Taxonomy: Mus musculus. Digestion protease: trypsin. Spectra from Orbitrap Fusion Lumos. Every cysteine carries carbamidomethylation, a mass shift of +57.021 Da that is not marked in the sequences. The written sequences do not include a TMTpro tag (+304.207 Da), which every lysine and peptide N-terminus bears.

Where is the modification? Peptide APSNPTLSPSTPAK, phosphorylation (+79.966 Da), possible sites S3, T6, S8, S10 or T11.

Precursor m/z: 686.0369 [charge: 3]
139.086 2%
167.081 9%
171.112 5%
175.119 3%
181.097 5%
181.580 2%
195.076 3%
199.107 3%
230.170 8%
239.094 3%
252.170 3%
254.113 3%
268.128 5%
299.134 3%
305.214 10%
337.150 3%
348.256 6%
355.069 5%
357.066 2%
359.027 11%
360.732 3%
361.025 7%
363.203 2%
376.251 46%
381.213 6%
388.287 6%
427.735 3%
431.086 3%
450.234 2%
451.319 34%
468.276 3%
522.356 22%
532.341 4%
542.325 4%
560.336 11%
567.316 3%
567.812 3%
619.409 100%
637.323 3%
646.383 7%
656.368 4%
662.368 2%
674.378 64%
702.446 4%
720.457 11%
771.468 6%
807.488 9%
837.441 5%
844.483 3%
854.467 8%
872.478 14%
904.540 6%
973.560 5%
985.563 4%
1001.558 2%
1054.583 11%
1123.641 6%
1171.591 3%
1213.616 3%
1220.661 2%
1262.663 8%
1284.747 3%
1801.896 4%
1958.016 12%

It sits on S8: APSNPTLS(ph)PSTPAK. Modification at S8 explains b6 at 872.478 and b7 at 985.563; modification at T6 does not. For y5 at 807.488 and y6 at 904.540, S8 gives a match and placement on S10 gives none. A modification at S8 accounts for y4 at 720.457, y5 at 807.488 and y6 at 904.540, whereas one at T11 does not.

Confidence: 99%
Peak assignments:
mz,ion
451.319,y1
522.356,y2
619.409,y3
720.457,y4
360.732,y4^2
807.488,y5
904.540,y6
376.251,b1
560.336,b3
674.378,b4
872.478,b6
985.563,b7
702.446,y4-H2O
973.560,y7-H3PO4
1284.747,y10-H3PO4
542.325,b3-H2O
656.368,b4-H2O
854.467,b6-H2O
1054.583,b8-H3PO4
348.256,a1
532.341,a3
646.383,a4
844.483,a6
171.112,int(PT-CO)
181.097,int(PT-H2O)
199.107,int(PT)
299.134,int(PSN)
305.214,tag ion